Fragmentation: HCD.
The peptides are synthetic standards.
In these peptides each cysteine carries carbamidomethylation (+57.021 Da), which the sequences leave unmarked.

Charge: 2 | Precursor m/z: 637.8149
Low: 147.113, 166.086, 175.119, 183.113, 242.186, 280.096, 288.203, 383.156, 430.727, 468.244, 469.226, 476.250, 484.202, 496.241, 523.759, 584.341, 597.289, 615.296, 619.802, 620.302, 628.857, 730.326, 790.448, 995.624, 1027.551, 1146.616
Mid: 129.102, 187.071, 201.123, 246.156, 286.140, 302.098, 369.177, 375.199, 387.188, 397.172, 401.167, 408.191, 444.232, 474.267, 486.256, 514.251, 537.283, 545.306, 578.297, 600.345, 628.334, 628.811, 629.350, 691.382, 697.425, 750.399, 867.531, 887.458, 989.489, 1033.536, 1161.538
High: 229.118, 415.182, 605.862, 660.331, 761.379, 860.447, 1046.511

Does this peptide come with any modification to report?
None.

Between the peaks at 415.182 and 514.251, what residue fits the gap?
Gap of 99.069 observed, consistent with residue mass 99.068 for valine (V).

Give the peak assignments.
175.12 is y(1); 187.07 is int(GE); 201.12 is a(2); 229.12 is b(2); 246.16 is y(2); 286.14 is b(3); 302.10 is int(DGE); 375.20 is y(3); 387.19 is a(4); 397.17 is b(4)-H2O; 401.17 is int(DGEV); 415.18 is b(4); 430.73 is y(8)++; 474.27 is y(4); 486.26 is a(5); 496.24 is b(5)-H2O; 514.25 is b(5); 523.76 is y(10)++; 545.31 is y(5); 597.29 is b(6)-H2O; 615.30 is b(6); 628.81 is prec-H2O++; 660.33 is y(6); 730.33 is b(7); 761.38 is y(7); 860.45 is y(8); 989.49 is y(9); 1046.51 is y(10); 1161.54 is y(11)

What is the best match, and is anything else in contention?
LDGEVTDAVEAR
Match confidence: 0.99

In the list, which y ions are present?
y1, y2, y3, y4, y5, y6, y7, y8, y9, y10 and y11.

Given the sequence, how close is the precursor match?
The expected m/z is 637.8148, making the error +0.2 ppm.